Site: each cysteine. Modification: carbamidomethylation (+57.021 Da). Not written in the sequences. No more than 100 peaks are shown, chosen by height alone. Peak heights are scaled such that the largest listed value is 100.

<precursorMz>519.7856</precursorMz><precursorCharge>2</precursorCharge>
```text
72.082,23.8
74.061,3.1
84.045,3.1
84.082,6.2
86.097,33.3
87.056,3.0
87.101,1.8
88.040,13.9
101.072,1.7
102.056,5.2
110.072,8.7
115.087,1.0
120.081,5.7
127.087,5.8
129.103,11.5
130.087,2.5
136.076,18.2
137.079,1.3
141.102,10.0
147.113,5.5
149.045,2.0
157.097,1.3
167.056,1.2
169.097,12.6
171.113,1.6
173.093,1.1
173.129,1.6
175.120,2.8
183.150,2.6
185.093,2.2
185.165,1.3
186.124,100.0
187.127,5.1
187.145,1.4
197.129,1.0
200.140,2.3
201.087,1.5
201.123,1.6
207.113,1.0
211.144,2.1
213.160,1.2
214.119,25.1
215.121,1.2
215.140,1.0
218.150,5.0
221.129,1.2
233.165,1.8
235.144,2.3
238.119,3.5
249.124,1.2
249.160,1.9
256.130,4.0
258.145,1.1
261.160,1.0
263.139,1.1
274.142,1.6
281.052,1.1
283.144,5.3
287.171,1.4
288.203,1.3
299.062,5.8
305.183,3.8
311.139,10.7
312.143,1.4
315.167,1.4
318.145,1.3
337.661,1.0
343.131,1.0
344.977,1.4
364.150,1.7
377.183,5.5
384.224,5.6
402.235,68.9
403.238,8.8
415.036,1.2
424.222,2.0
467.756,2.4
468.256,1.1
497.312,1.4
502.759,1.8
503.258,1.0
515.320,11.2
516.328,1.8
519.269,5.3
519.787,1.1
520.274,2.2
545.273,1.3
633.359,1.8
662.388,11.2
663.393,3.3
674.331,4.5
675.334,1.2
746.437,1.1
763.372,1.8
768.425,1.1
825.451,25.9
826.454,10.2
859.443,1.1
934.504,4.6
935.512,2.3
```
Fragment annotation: 147.113 (y1 +K), 218.150 (y2 +A), 305.183 (y3 +S), 402.235 (y4 +P), 515.320 (y5 +I), 662.388 (y6 +F), 825.451 (y7 +Y), 214.119 (b2 +NV), 377.183 (b3 +Y), 129.103 (y1-18), 130.087 (y1-17), 200.140 (y2-18), 201.123 (y2-17), 287.171 (y3-18), 384.224 (y4-18), 497.312 (y5-18), 249.160 (y5-18^2+), 87.056 (a1), 186.124 (a2), 519.787 (precursor^2+), 157.097 (int(PS-28)), 183.150 (int(IP-28)), 185.093 (int(PS)), 211.144 (int(IP)), 233.165 (int(FI-28)), 235.144 (int(VY-28)), 238.119 (int(PSA-18)), 256.130 (int(PSA)), 261.160 (int(FI)), 263.139 (int(VY)), 283.144 (int(YF-28)), 311.139 (int(YF)), 424.222 (int(YFI)), 72.082 (imm. V), 84.082 (imm. K-17), 86.097 (imm. L/I), 120.081 (imm. F), 136.076 (imm. Y), 87.101 (imm. L/I isotope), 137.079 (imm. Y isotope), 187.127 (a2 isotope), 215.121 (b2 isotope), 312.143 (int(YF) isotope), 403.238 (y4 isotope), 516.328 (y5 isotope), 663.393 (y6 isotope), 826.454 (y7 isotope)
Ranked matches: {"NVYFIPSAK": "99%"}
PTMs: none | Molecular formula: C50H75N11O13 | Monoisotopic mass: 1037.5546 Da | Error: +2.0 ppm | Explained intensity: 76% | Cleavages seen: 7 of 8 | From protein: tRNA U34 carboxymethyltransferase (cmoB, Q7N556) | Residues: 248-256 | Species: Photorhabdus laumondii

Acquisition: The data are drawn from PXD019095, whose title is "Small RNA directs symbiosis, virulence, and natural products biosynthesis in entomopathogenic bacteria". Source organism: Photorhabdus laumondii. The digesting enzyme was trypsin. For these measurements the instrument was Q Exactive.